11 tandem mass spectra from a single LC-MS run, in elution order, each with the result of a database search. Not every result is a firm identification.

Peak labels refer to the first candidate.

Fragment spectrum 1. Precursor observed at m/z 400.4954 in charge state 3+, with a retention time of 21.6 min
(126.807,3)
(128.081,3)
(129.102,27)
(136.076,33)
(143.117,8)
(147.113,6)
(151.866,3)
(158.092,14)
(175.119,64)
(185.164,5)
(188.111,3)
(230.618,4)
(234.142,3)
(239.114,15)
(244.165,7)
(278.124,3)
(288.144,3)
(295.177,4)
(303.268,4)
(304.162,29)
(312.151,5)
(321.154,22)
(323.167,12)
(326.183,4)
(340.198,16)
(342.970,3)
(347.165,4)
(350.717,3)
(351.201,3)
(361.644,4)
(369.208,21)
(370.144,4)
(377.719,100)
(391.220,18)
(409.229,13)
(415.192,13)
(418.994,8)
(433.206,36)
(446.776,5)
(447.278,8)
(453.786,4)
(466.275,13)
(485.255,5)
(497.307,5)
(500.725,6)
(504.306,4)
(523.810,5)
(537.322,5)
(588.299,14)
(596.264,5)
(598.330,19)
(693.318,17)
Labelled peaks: y1 = 175.119 | y3 = 433.206 | Imm-Y = 136.076 | y2 = 304.162 | y5 = 693.318 | y1-NH3 = 158.092 | y3-H2O = 415.192 | y8-H3PO4++ = 500.725 | y4 = 596.264 | y5++ = 347.165
Best match: TTHS[Phospho]PYEER (leaning, 75%) or TT[Phospho]HSPYEER (doubtful, 20%)
The site of the modification is ambiguous.
Protein match: Putative RNA-binding protein 15B (RBM15B, Q8NDT2)

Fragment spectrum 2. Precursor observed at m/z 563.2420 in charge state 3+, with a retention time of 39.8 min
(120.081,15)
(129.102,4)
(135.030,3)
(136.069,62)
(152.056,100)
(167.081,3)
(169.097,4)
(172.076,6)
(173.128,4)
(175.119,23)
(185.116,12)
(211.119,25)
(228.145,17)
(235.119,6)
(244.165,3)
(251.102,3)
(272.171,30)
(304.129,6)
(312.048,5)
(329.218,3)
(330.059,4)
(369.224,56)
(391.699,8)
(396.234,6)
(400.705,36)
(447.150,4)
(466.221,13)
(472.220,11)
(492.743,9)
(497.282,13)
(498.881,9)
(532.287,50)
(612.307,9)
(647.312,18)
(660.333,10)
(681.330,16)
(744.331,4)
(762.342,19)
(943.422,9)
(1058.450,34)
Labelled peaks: y3 = 369.224 | y4 = 532.287 | b10-H3PO4 = 1058.450 | y2 = 272.171 | b2-NH3 = 211.119 | y1 = 175.119 | y6 = 762.342 | y5 = 647.312 | b2 = 228.145 | b7-H3PO4 = 681.330 | Imm-F = 120.081 | b5 = 497.282 | y3++ = 185.116 | b9-H3PO4++ = 472.220 | b9-H3PO4 = 943.422 | b6 = 612.307 | b4 = 396.234 | y6-H2O = 744.331 | internal PA = 169.097
Best match: ARPATDS[Phospho]FDDYPPR (confident, 99%)
PTMs: phosphorylation on S7; Precursor mass error: +0.2 ppm; Cleavages seen: 10 of 13; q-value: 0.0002; Protein match: Eukaryotic translation initiation factor 4B (EIF4B, P23588)

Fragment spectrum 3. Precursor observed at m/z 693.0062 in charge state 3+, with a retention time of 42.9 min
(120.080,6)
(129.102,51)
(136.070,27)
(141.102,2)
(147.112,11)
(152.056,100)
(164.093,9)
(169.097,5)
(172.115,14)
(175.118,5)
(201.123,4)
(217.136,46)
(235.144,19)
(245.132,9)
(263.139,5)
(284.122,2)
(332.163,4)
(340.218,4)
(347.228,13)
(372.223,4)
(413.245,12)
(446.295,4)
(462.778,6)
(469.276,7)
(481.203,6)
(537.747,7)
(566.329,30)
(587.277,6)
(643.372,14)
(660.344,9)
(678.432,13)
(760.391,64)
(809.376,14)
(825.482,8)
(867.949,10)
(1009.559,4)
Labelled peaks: y14-H3PO4++ = 760.391 | y1-H2O = 129.102 | a2 = 217.136 | y14++ = 809.376 | y3 = 347.228 | y7++ = 413.245 | y1 = 147.112 | y16-H3PO4++ = 867.949 | b2 = 245.132 | precursor-H3PO4+++ = 660.344 | y7 = 825.482 | y8++ = 462.778 | internal DVHE = 481.203 | b3 = 332.163 | y4 = 446.295 | internal PAD = 284.122
Best match: MISKPADS[Phospho]QDVHELVLSK (fairly confident, 90%)
PTMs: phosphorylation on S8; Precursor mass error: +0.2 ppm; Cleavages seen: 8 of 17; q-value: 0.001; Protein match: Structural maintenance of chromosomes flexible hinge domain-containing protein 1 (SMCHD1, A6NHR9)

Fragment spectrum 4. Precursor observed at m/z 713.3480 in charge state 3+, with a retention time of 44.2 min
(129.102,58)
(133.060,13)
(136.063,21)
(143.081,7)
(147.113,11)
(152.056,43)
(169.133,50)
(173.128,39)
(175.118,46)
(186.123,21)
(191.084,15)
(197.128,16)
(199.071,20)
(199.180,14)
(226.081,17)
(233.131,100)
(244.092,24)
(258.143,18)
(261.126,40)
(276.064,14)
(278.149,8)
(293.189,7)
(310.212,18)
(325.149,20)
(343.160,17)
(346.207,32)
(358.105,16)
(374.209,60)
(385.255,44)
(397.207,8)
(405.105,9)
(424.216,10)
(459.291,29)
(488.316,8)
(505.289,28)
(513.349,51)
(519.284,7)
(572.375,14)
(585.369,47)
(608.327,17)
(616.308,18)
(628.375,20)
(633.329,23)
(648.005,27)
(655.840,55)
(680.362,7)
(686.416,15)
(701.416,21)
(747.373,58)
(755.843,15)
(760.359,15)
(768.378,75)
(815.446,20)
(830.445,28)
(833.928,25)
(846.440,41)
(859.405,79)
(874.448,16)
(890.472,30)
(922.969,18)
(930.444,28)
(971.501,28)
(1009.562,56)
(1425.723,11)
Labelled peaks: a2 = 233.131 | b3 = 374.209 | y12-H3PO4++ = 655.840 | y4 = 513.349 | y1 = 175.118 | y3 = 385.255 | b2 = 261.126 | y16-H3PO4++ = 890.472 | y16-H2O++ = 930.444 | y15-H3PO4++ = 833.928 | y5 = 628.375 | b3-CH4SO = 310.212 | b2-CH4SO = 197.128
Best match: M[Oxidation]ILIQDGSQNT[Phospho]NVDKPLR (tentative, 55%) or M[Oxidation]ILIQDGS[Phospho]QNTNVDKPLR (tentative, 45%)
The site of the modification is ambiguous.
Protein match: Far upstream element-binding protein 2 (KHSRP, Q92945)

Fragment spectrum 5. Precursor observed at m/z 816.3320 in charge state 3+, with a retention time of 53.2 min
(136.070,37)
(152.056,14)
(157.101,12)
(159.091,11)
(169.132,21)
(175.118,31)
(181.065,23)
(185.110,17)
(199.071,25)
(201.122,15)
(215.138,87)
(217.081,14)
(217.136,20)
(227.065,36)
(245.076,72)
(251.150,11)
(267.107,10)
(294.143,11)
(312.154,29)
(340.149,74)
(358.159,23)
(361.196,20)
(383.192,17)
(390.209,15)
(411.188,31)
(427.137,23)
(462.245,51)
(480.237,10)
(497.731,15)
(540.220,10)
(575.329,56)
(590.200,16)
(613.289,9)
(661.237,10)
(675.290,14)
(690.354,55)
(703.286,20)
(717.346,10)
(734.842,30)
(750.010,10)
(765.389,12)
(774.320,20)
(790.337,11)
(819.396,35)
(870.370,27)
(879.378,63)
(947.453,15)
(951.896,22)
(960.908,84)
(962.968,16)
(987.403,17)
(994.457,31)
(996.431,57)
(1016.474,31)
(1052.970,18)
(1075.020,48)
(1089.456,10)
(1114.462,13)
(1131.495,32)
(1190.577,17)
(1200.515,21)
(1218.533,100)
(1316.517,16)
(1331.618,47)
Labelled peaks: internal IT = 215.138 | y15-H3PO4++ = 960.908 | b3-H2O = 340.149 | b2 = 245.076 | y14-H3PO4++ = 879.378 | y16-H3PO4++ = 996.431 | y4 = 575.329 | y5 = 690.354 | y3 = 462.245 | y11-H3PO4 = 1331.618 | b2-H2O = 227.065 | y6 = 819.396 | y1 = 175.118 | b4-H2O = 411.188 | y8-H3PO4 = 1016.474 | y12-H3PO4++ = 734.842 | b3 = 358.159 | internal C[Carbamidomethyl]EH = 427.137 | y2 = 361.196 | y17-H3PO4++ = 1052.970 | internal YC[Carbamidomethyl]EH = 590.200 | y10 = 1316.517 | internal LS = 201.122 | y7 = 947.453 | a2 = 217.081 | y8 = 1114.462 | Imm-W = 159.091 | internal HL = 251.150 | internal EH = 267.107 | internal C[Carbamidomethyl]EHL = 540.220
Best match: EDLAYC[Carbamidomethyl]EHLSDS[Phospho]QEDITWR (confident, 99%)
PTMs: carbamidomethylation on C6 and phosphorylation on S12; Precursor mass error: -1.7 ppm; Cleavages seen: 11 of 18; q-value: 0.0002; Protein match: Bromodomain adjacent to zinc finger domain protein 2A (BAZ2A, Q9UIF9)

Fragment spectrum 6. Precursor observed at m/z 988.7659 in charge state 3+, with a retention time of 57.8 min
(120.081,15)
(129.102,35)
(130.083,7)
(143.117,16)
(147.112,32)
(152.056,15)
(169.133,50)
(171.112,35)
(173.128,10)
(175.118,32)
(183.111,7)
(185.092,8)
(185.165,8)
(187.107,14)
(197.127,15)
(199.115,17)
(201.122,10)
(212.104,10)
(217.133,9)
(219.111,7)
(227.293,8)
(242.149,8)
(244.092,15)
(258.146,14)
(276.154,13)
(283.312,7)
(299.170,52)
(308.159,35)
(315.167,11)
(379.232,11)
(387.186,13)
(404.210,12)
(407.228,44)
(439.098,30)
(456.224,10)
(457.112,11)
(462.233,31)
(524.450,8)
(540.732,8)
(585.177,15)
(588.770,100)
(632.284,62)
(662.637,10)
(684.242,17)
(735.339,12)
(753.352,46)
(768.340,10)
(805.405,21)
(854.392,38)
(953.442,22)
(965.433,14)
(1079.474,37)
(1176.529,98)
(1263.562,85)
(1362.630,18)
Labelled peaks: y10++ = 588.770 | y10 = 1176.529 | y11 = 1263.562 | y11++ = 632.284 | b3 = 299.170 | y9 = 1079.474 | y1-H2O = 129.102 | b2 = 171.112 | y1 = 147.112 | b4 = 462.233 | y7 = 805.405 | y12 = 1362.630 | a2 = 143.117 | y8 = 965.433 | y2-H2O = 258.146 | internal VS = 187.107 | y2 = 276.154 | y3-NH3 = 387.186 | y3 = 404.210 | internal NTV = 315.167 | internal TV = 201.122 | internal TV-CO = 173.128 | internal PN = 212.104 | internal SP = 185.092 | internal IQ = 242.149 | internal TV-H2O = 183.111
Best match: GIQYIDLS[Phospho]SDSEDVVSPNC[Carbamidomethyl]SNTVQEK (tentative, 45%) or GIQYIDLSS[Phospho]DSEDVVSPNC[Carbamidomethyl]SNTVQEK (doubtful, 25%) or GIQYIDLSSDS[Phospho]EDVVSPNC[Carbamidomethyl]SNTVQEK (doubtful, 20%)
The site of the modification is ambiguous.
Protein match: SWI/SNF-related matrix-associated actin-dependent regulator of chromatin subfamily A containing DEAD/H box 1 (SMARCAD1, Q9H4L7)

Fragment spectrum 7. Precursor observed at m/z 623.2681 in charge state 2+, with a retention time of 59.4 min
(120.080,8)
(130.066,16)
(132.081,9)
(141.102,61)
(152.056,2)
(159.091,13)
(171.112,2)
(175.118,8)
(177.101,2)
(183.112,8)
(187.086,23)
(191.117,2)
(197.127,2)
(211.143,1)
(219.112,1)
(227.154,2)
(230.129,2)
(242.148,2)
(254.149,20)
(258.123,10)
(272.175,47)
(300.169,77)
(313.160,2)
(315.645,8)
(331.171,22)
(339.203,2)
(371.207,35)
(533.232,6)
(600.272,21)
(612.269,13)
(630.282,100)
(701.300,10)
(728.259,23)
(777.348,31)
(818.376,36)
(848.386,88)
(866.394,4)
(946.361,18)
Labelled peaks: y6-H3PO4 = 630.282 | y8-H3PO4 = 848.386 | b2 = 300.169 | a2 = 272.175 | b3 = 371.207 | y7-H3PO4 = 777.348 | y6 = 728.259 | y3-H3PO4 = 331.171 | y8 = 946.361 | Imm-W = 159.091 | internal WA = 258.123 | y1 = 175.118 | y6-H3PO4++ = 315.645 | Imm-F = 120.080 | y5-H3PO4 = 533.232 | internal WA-CO = 230.129 | internal AF-CO = 191.117 | internal AF = 219.112
Best match: LWAFPSDSS[Phospho]R (tentative, 50%) or LWAFPSDS[Phospho]SR (tentative, 40%) or LWAFPS[Phospho]DSSR (doubtful, 5%)
The site of the modification is ambiguous.
Protein match: HMG box transcription factor BBX (BBX, Q8WY36)

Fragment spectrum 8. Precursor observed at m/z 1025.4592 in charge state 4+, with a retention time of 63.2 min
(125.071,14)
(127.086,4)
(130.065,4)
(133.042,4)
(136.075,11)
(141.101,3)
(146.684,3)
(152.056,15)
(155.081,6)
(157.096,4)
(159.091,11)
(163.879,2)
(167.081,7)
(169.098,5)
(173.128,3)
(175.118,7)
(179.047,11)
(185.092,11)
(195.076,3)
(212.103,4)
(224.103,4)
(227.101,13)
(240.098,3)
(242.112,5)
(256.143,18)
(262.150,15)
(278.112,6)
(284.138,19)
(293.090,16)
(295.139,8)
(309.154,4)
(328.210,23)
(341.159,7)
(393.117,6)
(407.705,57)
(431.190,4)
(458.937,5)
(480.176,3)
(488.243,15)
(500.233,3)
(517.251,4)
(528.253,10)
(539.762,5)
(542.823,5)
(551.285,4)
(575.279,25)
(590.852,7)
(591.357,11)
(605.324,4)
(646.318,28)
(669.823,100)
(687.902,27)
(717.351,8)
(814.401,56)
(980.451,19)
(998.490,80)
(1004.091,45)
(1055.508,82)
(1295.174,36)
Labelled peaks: y13++ = 669.823 | y11 = 1055.508 | y10 = 998.490 | y8++ = 407.705 | y8 = 814.401 | y6 = 646.318 | y5 = 575.279 | b9-NH3 = 980.451 | internal PW = 284.138 | internal PW-CO = 256.143 | y2 = 262.150 | y4 = 488.243 | internal PE = 227.101 | internal PS = 185.092 | Imm-W = 159.091 | y11++ = 528.253 | y7 = 717.351 | internal PWG = 341.159 | y1 = 175.118 | internal PS-H2O = 167.081 | internal GP = 155.081 | internal GPS = 242.112 | internal PA = 169.098 | internal PS-CO = 157.096 | internal GP-CO = 127.086 | internal GPS-H2O = 224.103 | internal PA-CO = 141.101
Best match: QSHFPETLGPPSASS[Phospho]PESPVLAAS[Phospho]PEPWGPSPAASPESR (doubtful, 20%) or QSHFPETLGPPSASS[Phospho]PES[Phospho]PVLAASPEPWGPSPAASPESR (doubtful, 15%) or QSHFPETLGPPSASSPES[Phospho]PVLAAS[Phospho]PEPWGPSPAASPESR (doubtful, 15%) or QSHFPETLGPPSAS[Phospho]SPESPVLAAS[Phospho]PEPWGPSPAASPESR (doubtful, 5%)
The site of the modification is ambiguous.

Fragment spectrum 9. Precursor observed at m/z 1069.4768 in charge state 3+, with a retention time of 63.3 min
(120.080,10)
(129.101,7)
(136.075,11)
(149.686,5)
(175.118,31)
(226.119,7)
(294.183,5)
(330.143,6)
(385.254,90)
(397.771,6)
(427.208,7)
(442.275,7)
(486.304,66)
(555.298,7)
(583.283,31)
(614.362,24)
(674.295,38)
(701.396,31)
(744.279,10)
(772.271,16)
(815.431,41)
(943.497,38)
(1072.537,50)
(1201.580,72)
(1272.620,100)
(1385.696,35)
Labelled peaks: y11 = 1272.620 | y3 = 385.254 | y10 = 1201.580 | y4 = 486.304 | y9 = 1072.537 | y7 = 815.431 | y8 = 943.497 | b6-H3PO4 = 674.295 | y12 = 1385.696 | y6 = 701.396 | y1 = 175.118 | y5 = 614.362 | b6 = 772.271 | Imm-Y = 136.075 | a6 = 744.279 | internal QNS = 330.143
Best match: YAC[Carbamidomethyl]S[Phospho]PLPSYLEGSGC[Carbamidomethyl]VIAEEQNSQTPLR (fairly confident, 90%)
PTMs: carbamidomethylation on C3, phosphorylation on S4 and carbamidomethylation on C15; Precursor mass error: -0.4 ppm; Cleavages seen: 12 of 27; Protein match: Nuclear pore complex protein Nup98-Nup96 (NUP98, P52948)

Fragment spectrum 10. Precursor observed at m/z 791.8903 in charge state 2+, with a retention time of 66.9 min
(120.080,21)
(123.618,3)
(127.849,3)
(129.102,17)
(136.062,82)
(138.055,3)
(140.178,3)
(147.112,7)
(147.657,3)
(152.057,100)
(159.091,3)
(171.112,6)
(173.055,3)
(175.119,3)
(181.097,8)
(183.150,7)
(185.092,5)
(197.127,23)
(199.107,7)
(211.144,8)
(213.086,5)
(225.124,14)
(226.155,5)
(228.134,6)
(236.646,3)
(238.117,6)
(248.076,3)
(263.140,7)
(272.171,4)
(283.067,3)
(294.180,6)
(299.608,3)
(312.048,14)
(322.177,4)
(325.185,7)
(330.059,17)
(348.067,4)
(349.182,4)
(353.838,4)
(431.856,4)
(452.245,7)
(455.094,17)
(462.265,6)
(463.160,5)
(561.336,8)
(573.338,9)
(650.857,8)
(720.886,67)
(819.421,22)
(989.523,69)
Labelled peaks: y9 = 989.523 | y7 = 819.421 | y12++ = 650.857 | y5 = 561.336 | y4 = 462.265 | b4-H2O = 463.160 | b2-H3PO4 = 185.092 | y3 = 349.182 | y1 = 175.119 | b2 = 283.067
Best match: TT[Phospho]PTLGLEEVLSSR (leaning, 80%) or T[Phospho]TPTLGLEEVLSSR (doubtful, 20%)
The site of the modification is ambiguous.
Protein match: Krueppel-like factor 4 (KLF4, O43474)

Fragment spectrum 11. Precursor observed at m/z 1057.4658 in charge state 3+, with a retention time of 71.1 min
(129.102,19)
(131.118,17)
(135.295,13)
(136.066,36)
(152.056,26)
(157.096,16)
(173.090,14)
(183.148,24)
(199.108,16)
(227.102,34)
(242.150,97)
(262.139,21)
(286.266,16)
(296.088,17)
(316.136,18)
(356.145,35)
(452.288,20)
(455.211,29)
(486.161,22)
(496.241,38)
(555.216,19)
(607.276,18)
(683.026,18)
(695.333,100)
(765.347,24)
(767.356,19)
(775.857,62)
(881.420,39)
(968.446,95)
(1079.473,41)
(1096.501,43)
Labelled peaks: y6 = 695.333 | b2 = 242.150 | y8 = 968.446 | y13++ = 775.857 | y9 = 1096.501 | y9-NH3 = 1079.473 | y7 = 881.420 | y4 = 496.241 | internal PEE = 356.145 | internal PE = 227.102 | internal PEEV = 455.211 | y2 = 262.139 | b4 = 452.288 | y13-NH3++ = 767.356 | y1-H2O = 129.102 | y5-NH3 = 607.276 | internal PE-CO = 199.108
Best match: LQPLPSC[Carbamidomethyl]EVC[Carbamidomethyl]AT[Phospho]PSPEEVQSWAQSFDK (tentative, 40%) or LQPLPSC[Carbamidomethyl]EVC[Carbamidomethyl]ATPS[Phospho]PEEVQSWAQSFDK (doubtful, 30%) or LQPLPS[Phospho]C[Carbamidomethyl]EVC[Carbamidomethyl]ATPSPEEVQSWAQSFDK (doubtful, 15%)
The site of the modification is ambiguous.
Protein match: Regulator of G-protein signaling 19 (RGS19, P49795)

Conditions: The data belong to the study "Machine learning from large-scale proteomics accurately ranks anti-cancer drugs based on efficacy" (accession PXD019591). The material is from Homo sapiens. Conditions of this sample: material: cancer cell line. Digestion enzyme: trypsin. Tandem mass spectra were obtained on Q Exactive Plus.